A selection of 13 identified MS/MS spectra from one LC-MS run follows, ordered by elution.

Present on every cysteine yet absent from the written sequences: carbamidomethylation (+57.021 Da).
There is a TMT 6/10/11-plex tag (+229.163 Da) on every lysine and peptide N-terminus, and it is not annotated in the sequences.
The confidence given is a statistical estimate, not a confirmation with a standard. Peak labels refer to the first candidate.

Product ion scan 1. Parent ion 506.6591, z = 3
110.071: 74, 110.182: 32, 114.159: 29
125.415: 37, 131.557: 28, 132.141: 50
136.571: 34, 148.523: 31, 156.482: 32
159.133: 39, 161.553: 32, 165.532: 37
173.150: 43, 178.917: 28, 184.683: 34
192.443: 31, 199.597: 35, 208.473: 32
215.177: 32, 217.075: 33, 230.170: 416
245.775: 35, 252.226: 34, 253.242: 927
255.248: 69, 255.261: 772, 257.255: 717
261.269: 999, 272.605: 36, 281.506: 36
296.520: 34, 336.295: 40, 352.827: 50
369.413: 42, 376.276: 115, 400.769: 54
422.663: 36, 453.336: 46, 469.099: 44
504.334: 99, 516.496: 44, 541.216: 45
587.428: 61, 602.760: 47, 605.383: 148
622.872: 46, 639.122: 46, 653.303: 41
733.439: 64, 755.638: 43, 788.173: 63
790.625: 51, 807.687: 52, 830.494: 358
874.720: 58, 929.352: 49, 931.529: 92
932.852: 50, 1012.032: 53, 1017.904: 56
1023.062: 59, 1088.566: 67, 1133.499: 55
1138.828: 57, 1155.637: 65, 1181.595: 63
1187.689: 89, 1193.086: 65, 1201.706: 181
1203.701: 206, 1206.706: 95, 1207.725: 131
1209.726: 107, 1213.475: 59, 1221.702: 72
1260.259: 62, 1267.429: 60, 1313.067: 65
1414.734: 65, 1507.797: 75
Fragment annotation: 230.17 -> intact tag, 376.28 -> y1, 504.33 -> y2, 587.43 -> b1, 605.38 -> y3, 733.44 -> y4, 830.49 -> y5
Peptide candidates:
1. KTPQTQK	90%
Precursor error: +0.6 ppm | Stretches of unproven order: none

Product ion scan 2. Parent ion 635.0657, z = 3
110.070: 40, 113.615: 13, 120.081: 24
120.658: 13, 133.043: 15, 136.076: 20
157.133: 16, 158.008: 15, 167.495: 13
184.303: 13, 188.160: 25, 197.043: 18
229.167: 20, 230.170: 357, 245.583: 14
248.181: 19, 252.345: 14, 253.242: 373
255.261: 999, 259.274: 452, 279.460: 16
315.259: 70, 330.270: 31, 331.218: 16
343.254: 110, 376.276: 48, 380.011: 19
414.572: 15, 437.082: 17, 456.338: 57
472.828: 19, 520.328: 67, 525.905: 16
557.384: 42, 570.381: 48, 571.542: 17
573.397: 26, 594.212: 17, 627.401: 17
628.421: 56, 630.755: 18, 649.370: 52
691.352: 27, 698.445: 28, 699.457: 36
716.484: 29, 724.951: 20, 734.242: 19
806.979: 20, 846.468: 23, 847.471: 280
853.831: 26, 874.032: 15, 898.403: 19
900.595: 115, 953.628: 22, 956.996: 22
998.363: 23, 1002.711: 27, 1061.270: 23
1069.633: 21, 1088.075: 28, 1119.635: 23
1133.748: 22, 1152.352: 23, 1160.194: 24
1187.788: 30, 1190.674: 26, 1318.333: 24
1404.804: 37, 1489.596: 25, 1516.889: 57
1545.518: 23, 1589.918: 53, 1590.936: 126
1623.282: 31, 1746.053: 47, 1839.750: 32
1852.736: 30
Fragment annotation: 230.17 -> intact tag, 315.26 -> a1, 343.25 -> b1, 376.28 -> y1, 456.34 -> b2, 520.33 -> y3, 557.38 -> b3, 628.42 -> b4, 649.37 -> y4, 699.46 -> b5, 847.47 -> y6
Peptide candidates:
1. LITAAKPTEGSK	99%
Precursor error: -0.3 ppm | Stretches of unproven order: P7-T8, G10-S11

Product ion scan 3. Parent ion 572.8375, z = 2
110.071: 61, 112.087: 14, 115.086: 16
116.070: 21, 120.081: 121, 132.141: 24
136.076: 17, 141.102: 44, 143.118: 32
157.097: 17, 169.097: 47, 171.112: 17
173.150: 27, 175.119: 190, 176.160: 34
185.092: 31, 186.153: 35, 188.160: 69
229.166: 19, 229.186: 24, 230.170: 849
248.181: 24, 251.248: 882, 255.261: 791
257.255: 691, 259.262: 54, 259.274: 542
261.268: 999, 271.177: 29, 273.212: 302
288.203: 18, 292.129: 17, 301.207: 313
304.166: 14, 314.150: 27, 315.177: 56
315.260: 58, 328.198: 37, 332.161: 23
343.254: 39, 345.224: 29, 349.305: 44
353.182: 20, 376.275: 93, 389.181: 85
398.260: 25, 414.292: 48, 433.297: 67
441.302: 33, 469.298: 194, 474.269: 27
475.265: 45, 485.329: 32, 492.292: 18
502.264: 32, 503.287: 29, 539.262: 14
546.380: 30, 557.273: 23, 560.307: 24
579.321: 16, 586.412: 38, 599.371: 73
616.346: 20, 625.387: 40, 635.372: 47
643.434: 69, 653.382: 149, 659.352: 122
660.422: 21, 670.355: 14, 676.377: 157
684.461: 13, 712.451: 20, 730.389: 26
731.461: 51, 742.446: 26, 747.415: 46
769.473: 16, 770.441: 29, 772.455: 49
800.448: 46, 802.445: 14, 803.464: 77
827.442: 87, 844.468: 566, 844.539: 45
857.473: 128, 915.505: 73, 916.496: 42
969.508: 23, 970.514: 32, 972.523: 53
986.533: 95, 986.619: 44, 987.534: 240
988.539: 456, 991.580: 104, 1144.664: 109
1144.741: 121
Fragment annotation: 112.09 -> Imm-R-NH3, 120.08 -> Imm-F, 175.12 -> y1, 230.17 -> intact tag, 271.18 -> y2-NH3, 273.21 -> a1, 288.20 -> y2, 292.13 -> internal SFG, 301.21 -> b1, 314.15 -> internal PSF-H2O, 328.20 -> y3-NH3, 332.16 -> internal PSF, 345.22 -> y3, 353.18 -> internal PAPS, 389.18 -> internal PSFG, 398.26 -> b2, 441.30 -> a3, 469.30 -> b3, 475.27 -> y4-NH3, 492.29 -> y4, 502.26 -> internal PSFGI, 557.27 -> internal PAPSFG, 579.32 -> y5, 625.39 -> a5, 635.37 -> b5-H2O, 653.38 -> b5, 659.35 -> y6-NH3, 676.38 -> y6, 730.39 -> y7-NH3, 747.42 -> y7, 772.46 -> a6, 800.45 -> b6, 827.44 -> y8-NH3, 844.47 -> y8, 857.47 -> b7, 1144.66 -> precursor
Peptide candidates:
1. APAPSFGIR	99%
Precursor error: +0.1 ppm | Stretches of unproven order: none

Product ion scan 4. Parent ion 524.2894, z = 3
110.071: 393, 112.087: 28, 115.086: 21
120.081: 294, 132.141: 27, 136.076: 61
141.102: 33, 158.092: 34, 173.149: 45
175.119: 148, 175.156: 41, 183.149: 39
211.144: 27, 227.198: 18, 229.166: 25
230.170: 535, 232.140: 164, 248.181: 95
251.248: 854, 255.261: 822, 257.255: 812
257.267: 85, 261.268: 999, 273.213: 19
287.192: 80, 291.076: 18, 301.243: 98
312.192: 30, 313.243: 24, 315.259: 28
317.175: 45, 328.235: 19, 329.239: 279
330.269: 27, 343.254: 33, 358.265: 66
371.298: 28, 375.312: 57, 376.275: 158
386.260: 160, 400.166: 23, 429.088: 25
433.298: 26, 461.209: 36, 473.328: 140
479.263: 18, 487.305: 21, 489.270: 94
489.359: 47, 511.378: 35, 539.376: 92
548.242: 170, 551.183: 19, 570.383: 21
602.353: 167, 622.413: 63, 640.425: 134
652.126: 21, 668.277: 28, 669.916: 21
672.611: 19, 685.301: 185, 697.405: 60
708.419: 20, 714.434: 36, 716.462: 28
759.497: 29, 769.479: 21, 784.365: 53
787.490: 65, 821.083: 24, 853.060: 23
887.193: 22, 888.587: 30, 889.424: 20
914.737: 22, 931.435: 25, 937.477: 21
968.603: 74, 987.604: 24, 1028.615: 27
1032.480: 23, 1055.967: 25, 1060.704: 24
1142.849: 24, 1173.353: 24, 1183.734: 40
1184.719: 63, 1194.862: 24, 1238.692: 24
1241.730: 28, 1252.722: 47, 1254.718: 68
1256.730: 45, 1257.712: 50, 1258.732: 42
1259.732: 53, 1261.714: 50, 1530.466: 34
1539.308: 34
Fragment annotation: 110.07 -> Imm-H, 112.09 -> Imm-R-NH3, 120.08 -> Imm-F, 158.09 -> y1-NH3, 175.12 -> y1, 230.17 -> intact tag, 232.14 -> y2, 301.24 -> a1, 312.19 -> internal PLT, 329.24 -> b1, 461.21 -> y4, 511.38 -> a3, 539.38 -> b3, 548.24 -> y5, 622.41 -> b4-H2O, 640.43 -> b4, 668.28 -> y6-NH3, 685.30 -> y6, 759.50 -> a5, 769.48 -> b5-H2O, 784.37 -> y7, 787.49 -> b5, 931.44 -> y8, 1032.48 -> y9
Peptide candidates:
1. VPLTFVHSNDGR	99%
Precursor error: -0.2 ppm | Stretches of unproven order: P2-L3, N9-D10

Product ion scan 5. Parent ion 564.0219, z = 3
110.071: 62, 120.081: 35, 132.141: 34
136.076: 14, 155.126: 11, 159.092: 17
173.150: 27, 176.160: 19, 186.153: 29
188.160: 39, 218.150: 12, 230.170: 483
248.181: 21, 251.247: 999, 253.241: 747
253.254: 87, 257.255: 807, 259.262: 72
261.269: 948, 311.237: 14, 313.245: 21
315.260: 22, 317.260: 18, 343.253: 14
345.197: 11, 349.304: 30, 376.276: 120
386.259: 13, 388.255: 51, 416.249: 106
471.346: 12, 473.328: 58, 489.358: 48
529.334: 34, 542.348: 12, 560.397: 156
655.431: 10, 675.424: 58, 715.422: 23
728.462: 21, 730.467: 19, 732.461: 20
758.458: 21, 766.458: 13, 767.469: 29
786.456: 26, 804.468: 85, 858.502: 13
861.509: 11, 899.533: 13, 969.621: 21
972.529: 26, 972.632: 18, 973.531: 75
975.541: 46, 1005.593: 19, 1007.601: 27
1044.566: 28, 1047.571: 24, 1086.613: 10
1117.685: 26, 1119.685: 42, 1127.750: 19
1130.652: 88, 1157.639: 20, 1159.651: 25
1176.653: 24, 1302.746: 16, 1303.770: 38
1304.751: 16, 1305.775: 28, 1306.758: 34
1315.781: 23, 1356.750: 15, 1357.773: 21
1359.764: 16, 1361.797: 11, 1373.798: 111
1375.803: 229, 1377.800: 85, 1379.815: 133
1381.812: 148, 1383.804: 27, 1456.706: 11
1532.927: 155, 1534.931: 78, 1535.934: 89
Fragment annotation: 159.09 -> Imm-W, 230.17 -> intact tag, 376.28 -> y1, 388.26 -> a1, 416.25 -> b1, 471.35 -> y2-H2O, 489.36 -> y2, 529.33 -> b2, 560.40 -> y3, 675.42 -> y4, 786.46 -> y5-H2O, 804.47 -> y5, 1130.65 -> b5
Peptide candidates:
1. WLKEDALK	90%
Precursor error: +0.3 ppm | Stretches of unproven order: none

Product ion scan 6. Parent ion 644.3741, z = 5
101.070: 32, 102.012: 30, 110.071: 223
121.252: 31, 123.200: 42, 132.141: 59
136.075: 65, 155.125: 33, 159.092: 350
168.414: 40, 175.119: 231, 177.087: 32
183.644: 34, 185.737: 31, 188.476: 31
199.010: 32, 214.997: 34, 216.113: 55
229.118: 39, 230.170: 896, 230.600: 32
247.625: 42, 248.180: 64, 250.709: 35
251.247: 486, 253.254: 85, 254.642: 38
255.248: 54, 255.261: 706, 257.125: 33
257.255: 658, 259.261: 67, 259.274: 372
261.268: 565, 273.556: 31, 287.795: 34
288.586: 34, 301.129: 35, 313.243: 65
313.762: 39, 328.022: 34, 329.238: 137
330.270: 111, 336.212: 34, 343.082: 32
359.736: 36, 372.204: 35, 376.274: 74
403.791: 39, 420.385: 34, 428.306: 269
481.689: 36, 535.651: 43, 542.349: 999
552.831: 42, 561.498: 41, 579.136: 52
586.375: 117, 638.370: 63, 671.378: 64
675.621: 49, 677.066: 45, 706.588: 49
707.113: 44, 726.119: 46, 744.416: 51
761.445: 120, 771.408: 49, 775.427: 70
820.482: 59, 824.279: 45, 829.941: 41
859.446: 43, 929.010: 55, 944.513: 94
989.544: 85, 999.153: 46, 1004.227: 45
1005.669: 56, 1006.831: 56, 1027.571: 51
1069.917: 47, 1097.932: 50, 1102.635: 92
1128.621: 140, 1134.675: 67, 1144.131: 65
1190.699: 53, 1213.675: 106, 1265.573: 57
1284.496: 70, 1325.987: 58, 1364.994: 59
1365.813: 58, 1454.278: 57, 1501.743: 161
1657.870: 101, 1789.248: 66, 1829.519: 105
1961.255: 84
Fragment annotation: 101.07 -> Imm-Q, 110.07 -> Imm-H, 159.09 -> Imm-W, 175.12 -> y1, 230.17 -> intact tag, 301.13 -> internal GGW, 329.24 -> b1, 428.31 -> b2, 542.35 -> b3, 586.38 -> internal KVE, 744.42 -> y4-NH3, 761.45 -> y4, 820.48 -> internal PHKVE, 829.94 -> y12^2+, 859.45 -> y5-NH3, 929.01 -> y14^2+, 989.54 -> y6, 1102.64 -> y7, 1213.68 -> y8-NH3
Peptide candidates:
1. VVNPHKVEVVGGWQQILDNKDR	90%
Precursor error: +0.0 ppm | Stretches of unproven order: P4-E8, G11-Q15, L17-D18, N19-D21

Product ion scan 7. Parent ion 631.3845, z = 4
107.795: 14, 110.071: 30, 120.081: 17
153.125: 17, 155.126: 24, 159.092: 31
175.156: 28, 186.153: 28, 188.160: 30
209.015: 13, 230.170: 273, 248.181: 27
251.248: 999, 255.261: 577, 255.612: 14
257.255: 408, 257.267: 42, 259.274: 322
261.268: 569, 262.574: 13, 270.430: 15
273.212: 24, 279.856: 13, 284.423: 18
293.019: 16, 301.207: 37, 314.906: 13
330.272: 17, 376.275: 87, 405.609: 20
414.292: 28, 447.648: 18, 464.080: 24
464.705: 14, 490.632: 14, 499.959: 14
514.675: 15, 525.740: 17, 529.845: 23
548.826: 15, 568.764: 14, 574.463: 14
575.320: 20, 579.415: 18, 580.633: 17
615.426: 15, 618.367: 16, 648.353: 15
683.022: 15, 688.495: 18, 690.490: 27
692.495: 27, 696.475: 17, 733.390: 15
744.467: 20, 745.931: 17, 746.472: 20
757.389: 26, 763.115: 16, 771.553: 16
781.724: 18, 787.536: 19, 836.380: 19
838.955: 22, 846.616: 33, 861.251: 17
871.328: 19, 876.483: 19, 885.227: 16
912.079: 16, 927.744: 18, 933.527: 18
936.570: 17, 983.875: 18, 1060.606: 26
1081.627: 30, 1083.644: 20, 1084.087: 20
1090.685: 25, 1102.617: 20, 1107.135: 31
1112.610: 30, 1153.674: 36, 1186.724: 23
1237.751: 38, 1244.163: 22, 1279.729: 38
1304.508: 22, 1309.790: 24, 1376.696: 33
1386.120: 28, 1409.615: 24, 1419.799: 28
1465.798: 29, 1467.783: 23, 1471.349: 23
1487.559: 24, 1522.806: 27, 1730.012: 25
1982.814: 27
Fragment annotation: 120.08 -> Imm-F, 159.09 -> Imm-W, 230.17 -> intact tag, 273.21 -> a1, 301.21 -> b1, 376.28 -> y1, 414.29 -> b2, 771.55 -> b3, 838.96 -> b10^2+, 846.62 -> y3, 876.48 -> y10^2+, 1090.69 -> y5, 1237.75 -> y6
Peptide candidates:
1. ALKEWQAFEDLKK	90%
Precursor error: +0.4 ppm | Stretches of unproven order: E4-A7, E9-D10, L11-K12

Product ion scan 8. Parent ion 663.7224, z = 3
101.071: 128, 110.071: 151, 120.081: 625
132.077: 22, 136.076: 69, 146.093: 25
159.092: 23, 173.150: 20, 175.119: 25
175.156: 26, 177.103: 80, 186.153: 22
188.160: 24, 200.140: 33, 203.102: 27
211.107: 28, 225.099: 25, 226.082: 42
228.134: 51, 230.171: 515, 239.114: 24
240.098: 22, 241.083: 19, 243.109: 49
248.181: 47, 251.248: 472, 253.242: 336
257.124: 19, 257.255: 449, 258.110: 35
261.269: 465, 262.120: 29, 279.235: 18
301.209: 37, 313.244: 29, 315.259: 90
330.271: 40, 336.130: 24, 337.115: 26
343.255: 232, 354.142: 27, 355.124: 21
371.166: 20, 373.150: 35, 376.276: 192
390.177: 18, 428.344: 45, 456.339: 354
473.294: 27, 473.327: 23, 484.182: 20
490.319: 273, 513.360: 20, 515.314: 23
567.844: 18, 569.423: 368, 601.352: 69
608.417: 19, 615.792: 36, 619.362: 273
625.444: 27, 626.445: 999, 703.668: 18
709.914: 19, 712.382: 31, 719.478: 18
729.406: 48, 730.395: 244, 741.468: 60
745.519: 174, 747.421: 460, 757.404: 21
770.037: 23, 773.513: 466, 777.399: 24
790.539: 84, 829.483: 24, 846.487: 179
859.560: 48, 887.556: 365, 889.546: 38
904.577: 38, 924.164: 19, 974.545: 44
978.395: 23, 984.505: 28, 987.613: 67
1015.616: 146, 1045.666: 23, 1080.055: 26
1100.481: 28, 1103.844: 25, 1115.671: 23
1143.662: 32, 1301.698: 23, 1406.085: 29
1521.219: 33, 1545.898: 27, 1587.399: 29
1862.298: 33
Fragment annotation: 101.07 -> Imm-Q, 120.08 -> Imm-F, 200.14 -> internal QV-CO, 228.13 -> internal QV, 230.17 -> intact tag, 240.10 -> internal QE-H2O, 243.11 -> internal NQ, 257.12 -> internal QQ, 258.11 -> internal QE, 262.12 -> internal FN, 315.26 -> a1, 343.26 -> b1, 371.17 -> internal NQQ, 376.28 -> y1, 390.18 -> internal FNQ, 428.34 -> a2, 456.34 -> b2, 473.29 -> y2-NH3, 490.32 -> y2, 569.42 -> b3, 601.35 -> y3-H2O, 619.36 -> y3, 626.45 -> b4, 729.41 -> y4-H2O, 730.40 -> y4-NH3, 745.52 -> a5, 747.42 -> y4, 773.51 -> b5, 846.49 -> y5, 859.56 -> a6, 887.56 -> b6, 974.55 -> y6, 987.61 -> a7, 1015.62 -> b7
Peptide candidates:
1. ILLGFNQQVQENK	99%
Precursor error: -0.3 ppm | Stretches of unproven order: none

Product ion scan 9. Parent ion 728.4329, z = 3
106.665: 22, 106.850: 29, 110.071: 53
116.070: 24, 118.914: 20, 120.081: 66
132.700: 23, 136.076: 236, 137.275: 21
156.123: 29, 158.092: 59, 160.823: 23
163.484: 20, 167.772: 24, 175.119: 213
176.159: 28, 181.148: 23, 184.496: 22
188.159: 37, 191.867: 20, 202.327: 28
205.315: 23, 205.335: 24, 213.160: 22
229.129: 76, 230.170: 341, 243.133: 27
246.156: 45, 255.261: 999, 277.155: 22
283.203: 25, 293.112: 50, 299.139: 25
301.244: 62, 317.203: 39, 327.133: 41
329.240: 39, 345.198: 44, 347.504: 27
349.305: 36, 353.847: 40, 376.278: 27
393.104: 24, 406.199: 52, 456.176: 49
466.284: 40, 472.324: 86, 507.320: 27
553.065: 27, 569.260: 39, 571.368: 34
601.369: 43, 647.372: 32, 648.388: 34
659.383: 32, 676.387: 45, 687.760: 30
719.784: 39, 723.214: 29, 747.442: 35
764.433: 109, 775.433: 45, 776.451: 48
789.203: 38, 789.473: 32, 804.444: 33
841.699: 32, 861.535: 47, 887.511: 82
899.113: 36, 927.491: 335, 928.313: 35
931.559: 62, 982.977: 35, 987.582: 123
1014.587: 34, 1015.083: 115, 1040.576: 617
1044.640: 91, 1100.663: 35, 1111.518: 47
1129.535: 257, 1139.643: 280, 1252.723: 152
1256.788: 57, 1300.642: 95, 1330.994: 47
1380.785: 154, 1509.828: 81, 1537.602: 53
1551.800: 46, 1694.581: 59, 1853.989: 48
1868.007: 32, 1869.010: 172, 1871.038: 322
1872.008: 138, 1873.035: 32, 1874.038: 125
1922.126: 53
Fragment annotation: 136.08 -> Imm-Y, 158.09 -> y1-NH3, 175.12 -> y1, 229.13 -> y2-NH3, 230.17 -> intact tag, 246.16 -> y2, 317.20 -> b1, 406.20 -> internal YEL, 456.18 -> internal YYE, 466.28 -> b4^2+, 472.32 -> y4, 569.26 -> internal LYYE, 601.37 -> y5, 764.43 -> y6, 927.49 -> y7, 931.56 -> b4, 1040.58 -> y8, 1044.64 -> b5, 1139.64 -> y9, 1252.72 -> y10, 1256.79 -> b7, 1380.79 -> y11, 1509.83 -> y12
Peptide candidates:
1. SKEQLVLYYELIAR	99%
Precursor error: +0.1 ppm | Stretches of unproven order: none

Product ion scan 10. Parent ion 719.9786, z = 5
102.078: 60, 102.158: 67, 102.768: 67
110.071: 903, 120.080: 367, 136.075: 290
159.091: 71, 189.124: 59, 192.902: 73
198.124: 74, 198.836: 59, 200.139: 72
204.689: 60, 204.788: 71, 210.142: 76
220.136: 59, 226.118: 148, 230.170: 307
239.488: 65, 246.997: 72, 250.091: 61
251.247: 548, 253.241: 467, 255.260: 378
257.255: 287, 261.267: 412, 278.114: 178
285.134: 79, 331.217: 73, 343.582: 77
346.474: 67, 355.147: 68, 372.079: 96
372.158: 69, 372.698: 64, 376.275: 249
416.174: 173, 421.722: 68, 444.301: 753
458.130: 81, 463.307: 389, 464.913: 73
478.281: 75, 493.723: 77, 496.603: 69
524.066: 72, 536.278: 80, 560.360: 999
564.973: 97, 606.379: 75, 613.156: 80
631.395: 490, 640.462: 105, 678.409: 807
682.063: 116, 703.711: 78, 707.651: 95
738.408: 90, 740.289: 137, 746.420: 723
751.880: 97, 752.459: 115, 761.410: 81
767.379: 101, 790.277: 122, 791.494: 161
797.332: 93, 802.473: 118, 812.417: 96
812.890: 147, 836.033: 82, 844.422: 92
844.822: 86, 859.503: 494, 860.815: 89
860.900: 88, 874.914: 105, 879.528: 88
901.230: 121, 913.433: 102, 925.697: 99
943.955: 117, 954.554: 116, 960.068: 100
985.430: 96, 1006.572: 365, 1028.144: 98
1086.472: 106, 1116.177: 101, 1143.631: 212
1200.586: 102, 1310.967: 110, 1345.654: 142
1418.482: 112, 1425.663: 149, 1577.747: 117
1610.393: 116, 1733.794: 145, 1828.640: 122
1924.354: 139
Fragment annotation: 110.07 -> Imm-H, 120.08 -> Imm-F, 136.08 -> Imm-Y, 198.12 -> internal PQ-CO, 226.12 -> internal PQ, 230.17 -> intact tag, 278.11 -> internal YN, 285.13 -> internal FH, 331.22 -> b1, 376.28 -> y1, 416.17 -> internal HMF, 444.30 -> b2, 463.31 -> y2, 560.36 -> y3, 631.40 -> y4, 678.41 -> b4, 746.42 -> y5, 791.49 -> b5, 859.50 -> y6, 954.55 -> b6, 1006.57 -> y7, 1143.63 -> y8
Peptide candidates:
1. TIPHIYNLNMDPQLTGHMFHFLDAPSK	99%
Precursor error: +1.2 ppm | Stretches of unproven order: P3-H4, N7-F19

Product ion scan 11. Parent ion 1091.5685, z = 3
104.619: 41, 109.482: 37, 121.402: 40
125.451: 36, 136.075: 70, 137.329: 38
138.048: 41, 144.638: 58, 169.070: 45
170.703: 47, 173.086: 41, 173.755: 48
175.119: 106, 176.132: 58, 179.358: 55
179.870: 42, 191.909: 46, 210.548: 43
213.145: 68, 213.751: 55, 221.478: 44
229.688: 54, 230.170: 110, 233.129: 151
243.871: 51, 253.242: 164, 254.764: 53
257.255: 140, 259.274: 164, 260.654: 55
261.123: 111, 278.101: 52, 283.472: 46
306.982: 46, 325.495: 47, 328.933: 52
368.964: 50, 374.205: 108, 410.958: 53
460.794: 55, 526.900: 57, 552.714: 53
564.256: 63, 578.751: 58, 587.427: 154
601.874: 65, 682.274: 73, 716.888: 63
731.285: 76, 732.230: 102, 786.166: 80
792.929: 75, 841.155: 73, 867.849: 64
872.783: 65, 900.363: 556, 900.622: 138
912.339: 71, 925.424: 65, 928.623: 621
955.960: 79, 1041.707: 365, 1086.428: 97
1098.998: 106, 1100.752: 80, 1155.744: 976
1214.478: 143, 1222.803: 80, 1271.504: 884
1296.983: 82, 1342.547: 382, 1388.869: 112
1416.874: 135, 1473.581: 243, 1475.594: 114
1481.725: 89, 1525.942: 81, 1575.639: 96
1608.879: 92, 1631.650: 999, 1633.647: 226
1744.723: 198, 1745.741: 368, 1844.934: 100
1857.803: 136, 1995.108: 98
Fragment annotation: 136.08 -> Imm-Y, 175.12 -> y1, 230.17 -> intact tag, 233.13 -> internal PY-CO, 261.12 -> internal PY, 374.21 -> internal PYL, 587.43 -> b1, 900.36 -> y6, 900.62 -> a4, 928.62 -> b4, 1041.71 -> b5, 1086.43 -> y8, 1155.74 -> b6, 1214.48 -> y10, 1271.50 -> y11, 1342.55 -> y12, 1473.58 -> y13, 1631.65 -> y15, 1744.72 -> y16, 1857.80 -> y17
Peptide candidates:
1. KVIEINPYLLGTMAGGAADCSYWER	99%
Precursor error: +1.9 ppm | Stretches of unproven order: V2-E4, P7-Y8, G11-T12, G16-A17, A18-D19, C20-E24

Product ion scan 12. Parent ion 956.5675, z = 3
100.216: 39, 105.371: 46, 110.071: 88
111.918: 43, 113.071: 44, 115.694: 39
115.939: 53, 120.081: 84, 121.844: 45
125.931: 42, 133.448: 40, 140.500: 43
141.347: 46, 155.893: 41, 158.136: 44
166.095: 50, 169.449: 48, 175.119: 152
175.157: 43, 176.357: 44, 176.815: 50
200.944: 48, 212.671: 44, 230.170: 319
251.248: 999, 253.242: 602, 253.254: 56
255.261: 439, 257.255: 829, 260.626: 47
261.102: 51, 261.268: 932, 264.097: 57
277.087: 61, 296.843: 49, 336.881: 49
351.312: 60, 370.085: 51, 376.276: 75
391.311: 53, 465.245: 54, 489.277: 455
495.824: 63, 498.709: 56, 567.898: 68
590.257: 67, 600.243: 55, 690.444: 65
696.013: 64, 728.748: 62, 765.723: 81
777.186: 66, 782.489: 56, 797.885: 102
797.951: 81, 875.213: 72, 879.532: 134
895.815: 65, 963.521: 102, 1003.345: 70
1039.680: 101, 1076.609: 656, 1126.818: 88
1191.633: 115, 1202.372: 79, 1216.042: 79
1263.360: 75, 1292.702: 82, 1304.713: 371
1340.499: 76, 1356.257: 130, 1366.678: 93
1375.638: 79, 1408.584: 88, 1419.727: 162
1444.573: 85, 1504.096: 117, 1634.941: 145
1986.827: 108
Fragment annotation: 120.08 -> Imm-F, 175.12 -> y1, 230.17 -> intact tag, 489.28 -> y4, 782.49 -> b7^2+, 879.53 -> b3, 963.52 -> y8, 1076.61 -> y9, 1191.63 -> y10, 1304.71 -> y11, 1419.73 -> y12
Peptide candidates:
1. KYEVLKDLDLFVLDNSIR	90%
Precursor error: +1.0 ppm | Stretches of unproven order: K1-E3, V4-K6, F11-D14, N15-I17

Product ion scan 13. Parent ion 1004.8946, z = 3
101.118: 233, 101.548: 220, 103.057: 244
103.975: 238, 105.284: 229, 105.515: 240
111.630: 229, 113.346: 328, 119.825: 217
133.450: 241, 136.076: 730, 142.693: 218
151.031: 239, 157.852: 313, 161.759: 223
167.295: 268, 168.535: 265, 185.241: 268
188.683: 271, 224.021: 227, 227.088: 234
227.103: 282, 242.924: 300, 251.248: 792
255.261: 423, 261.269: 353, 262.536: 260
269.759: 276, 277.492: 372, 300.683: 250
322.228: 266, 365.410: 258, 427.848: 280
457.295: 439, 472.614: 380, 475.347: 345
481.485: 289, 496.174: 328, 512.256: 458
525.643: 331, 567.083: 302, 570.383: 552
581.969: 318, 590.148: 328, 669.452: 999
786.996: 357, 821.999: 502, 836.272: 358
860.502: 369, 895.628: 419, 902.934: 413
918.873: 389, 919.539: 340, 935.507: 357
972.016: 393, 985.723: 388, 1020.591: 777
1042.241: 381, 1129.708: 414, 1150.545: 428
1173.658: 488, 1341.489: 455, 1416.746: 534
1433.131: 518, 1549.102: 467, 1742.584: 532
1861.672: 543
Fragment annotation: 136.08 -> Imm-Y, 457.30 -> b3, 475.35 -> y2, 570.38 -> b4, 669.45 -> b5, 919.54 -> b7, 1020.59 -> b8, 1173.66 -> y9
Peptide candidates:
1. VGALVYSTIVPEYFAPSDNSVVVK	90%
Precursor error: -0.2 ppm | Stretches of unproven order: V1-A3, Y6-S7, I9-A15, P16-V22, V23-K24

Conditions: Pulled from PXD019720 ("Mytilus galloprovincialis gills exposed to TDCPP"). The biological material was derived from Mytilus galloprovincialis. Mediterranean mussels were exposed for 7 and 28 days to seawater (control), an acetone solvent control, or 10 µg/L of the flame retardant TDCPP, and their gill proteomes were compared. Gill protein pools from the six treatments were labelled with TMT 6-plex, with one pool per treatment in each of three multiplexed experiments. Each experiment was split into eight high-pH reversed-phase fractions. Gill proteins extracted in urea/thiourea/CHAPS, pooled (4 gills), acetone-precipitated, reduced, alkylated, trypsin-digested, TMT6plex-labelled, high-pH reversed-phase fractionated (8 fractions); nanoLC-MS/MS on an LTQ Orbitrap Elite. Sample details: run type: fraction series; material: gills; mixed conditions: control, solvent control (acetone) and TDCPP 10 µg/L at 7 and 28 days; extract: high pH reversed-phase peptide fraction; fraction: fraction 7. Digestion of the proteins employed trypsin. Instrument: LTQ Orbitrap Elite.